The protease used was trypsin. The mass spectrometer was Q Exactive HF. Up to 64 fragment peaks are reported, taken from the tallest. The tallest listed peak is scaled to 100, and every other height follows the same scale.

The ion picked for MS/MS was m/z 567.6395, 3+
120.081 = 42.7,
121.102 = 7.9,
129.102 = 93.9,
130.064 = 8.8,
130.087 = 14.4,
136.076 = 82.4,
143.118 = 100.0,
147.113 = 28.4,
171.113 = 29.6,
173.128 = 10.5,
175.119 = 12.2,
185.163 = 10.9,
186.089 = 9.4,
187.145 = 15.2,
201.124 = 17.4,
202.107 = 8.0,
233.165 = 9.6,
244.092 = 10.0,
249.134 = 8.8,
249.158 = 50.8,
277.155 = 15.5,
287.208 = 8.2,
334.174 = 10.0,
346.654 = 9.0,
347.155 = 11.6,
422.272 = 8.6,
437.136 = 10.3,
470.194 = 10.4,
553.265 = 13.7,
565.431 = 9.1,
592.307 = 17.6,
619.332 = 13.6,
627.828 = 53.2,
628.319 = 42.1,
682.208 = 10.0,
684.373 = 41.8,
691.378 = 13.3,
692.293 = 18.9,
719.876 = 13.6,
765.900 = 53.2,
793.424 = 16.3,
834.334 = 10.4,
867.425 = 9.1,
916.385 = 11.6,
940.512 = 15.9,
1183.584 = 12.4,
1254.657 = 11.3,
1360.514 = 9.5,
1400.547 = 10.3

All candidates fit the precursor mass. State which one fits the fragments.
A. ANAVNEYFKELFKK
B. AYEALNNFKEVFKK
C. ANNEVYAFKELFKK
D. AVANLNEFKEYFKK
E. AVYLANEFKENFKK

Option E.

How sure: very high, 99%
Ions assigned:
| m/z | ion |
|---|---|
| 120.081 | F immonium |
| 129.102 | y1-H2O |
| 130.087 | y1-NH3 |
| 136.076 | Y immonium |
| 143.118 | a2 |
| 147.113 | y1 |
| 171.113 | b2 |
| 186.089 | internal AN |
| 244.092 | internal NE |
| 249.158 | internal YL-CO |
| 277.155 | internal YL |
| 334.174 | b3 |
| 422.272 | y3 |
| 592.307 | y9(2+) |
| 627.828 | y10(2+) |
| 684.373 | y11(2+) |
| 765.900 | y12(2+) |
| 940.512 | y7 |
| 1254.657 | y10 |